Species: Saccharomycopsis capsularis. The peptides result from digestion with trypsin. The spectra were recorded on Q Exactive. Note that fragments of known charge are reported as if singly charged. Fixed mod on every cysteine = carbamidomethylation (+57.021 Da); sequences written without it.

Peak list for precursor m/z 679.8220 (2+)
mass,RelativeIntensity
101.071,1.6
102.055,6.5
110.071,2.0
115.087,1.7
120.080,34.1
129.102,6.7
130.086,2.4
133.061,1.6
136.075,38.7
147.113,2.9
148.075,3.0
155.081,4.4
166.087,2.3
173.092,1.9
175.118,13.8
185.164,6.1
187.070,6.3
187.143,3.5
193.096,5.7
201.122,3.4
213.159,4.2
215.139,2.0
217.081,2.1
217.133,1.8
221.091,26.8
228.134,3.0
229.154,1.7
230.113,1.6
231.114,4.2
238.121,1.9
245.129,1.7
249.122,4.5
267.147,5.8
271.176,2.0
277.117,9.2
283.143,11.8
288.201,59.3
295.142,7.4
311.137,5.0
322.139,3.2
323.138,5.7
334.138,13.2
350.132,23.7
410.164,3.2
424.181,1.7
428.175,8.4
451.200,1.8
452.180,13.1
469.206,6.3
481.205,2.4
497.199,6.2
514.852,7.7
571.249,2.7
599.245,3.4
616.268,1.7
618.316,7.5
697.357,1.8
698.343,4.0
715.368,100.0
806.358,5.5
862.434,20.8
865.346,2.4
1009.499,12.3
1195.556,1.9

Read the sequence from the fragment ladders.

The precursor ion at m/z 679.8220 carries charge 2+, so its neutral mass is 1357.629 Da.

Series: y; read from: C-terminus; start: water plus a proton (19.018):
y1 175.118: +156.100 = R
y2 288.201: +113.083 = L/I
y 618.316: +330.115 = an unresolved gap
y 715.368: +97.052 = P
y 862.434: +147.066 = F
y 1009.499: +147.065 = F
y 1195.556: +186.057 = a gap that could be A + D, or E + G
Last y ion to whole peptide (MH+): 163.08 = Y

b series from the N-terminal end, starting value H+ (1.007):
b2 221.091: +220.084 = a gap that could be G + Y
b3 350.132: +129.041 = E
b4 497.199: +147.067 = F

From b 221.091, y 1195.556 and the neutral mass: 57.00 = G

Sequence with mass gaps: YGEFFP(330.115 Da)LR. L stands for leucine or isoleucine, which have the same mass.

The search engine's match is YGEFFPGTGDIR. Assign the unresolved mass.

330.115 = GTGD (calculated 330.118)
The whole peptide comes to 1357.630 Da, against 1357.629 measured.

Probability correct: 99%
Fragment assignments:
715.37 → y(7)
288.20 → y(2)
136.08 → imm Y
120.08 → imm F
221.09 → b(2)
350.13 → b(3)
862.43 → y(8)
175.12 → y(1)
334.14 → internal GEF
1009.50 → y(9)
277.12 → internal EF
428.18 → internal PGTGD
618.32 → y(6)
295.14 → internal FF
102.06 → imm E
187.07 → internal GE
469.21 → a(4)
497.20 → b(4)
267.15 → internal FF-CO
193.10 → a(2)
249.12 → internal EF-CO
155.08 → internal PG
698.34 → y(7)-NH3
322.14 → a(3)
481.21 → internal GEFF
271.18 → y(2)-NH3
1195.56 → y(11)
697.36 → y(7)-H2O
217.13 → internal FP-CO
245.13 → internal FP
424.18 → internal EFF